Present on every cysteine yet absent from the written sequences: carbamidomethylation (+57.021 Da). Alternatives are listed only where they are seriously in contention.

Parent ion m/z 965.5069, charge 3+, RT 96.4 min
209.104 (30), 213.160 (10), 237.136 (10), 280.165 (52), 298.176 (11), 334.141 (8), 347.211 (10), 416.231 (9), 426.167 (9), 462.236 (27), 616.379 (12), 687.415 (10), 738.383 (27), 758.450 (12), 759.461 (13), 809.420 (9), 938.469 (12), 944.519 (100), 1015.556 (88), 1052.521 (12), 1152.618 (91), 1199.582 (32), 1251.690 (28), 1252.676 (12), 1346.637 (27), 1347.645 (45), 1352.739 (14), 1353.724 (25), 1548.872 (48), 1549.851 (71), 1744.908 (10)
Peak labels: 616.379 (y6), 687.415 (y7), 758.450 (y8), 944.519 (y10), 1015.556 (y11), 1152.618 (y12), 1251.690 (y13), 1352.739 (y14), 1548.872 (y16), 347.211 (b3), 462.236 (b4), 738.383 (b6), 809.420 (b7), 938.469 (b8), 1052.521 (b9), 1199.582 (b10), 1346.637 (b11), 209.104 (internal-HA), 237.136 (internal-VH), 280.165 (internal-PVT-H2O), 298.176 (internal-PVT), 334.141 (internal-AFD), 426.167 (internal-FDY)
Interpretation: KAFDYLAENFFPVTVHAGEAAGLASIR
Match confidence: probable
Mods: none; Monoisotopic mass: 2893.4763 Da; Mass error: +7.8 ppm; Backbone bonds with an ion: 16 of 26; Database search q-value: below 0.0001; Precursor neutral mass: 2893.499 Da

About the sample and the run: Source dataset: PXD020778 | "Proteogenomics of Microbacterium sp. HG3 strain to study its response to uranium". Organism(s): Microbacterium sp. Recorded for this sample: strain: HG3. Digestion of the proteins employed trypsin. MS used: Q Exactive HF.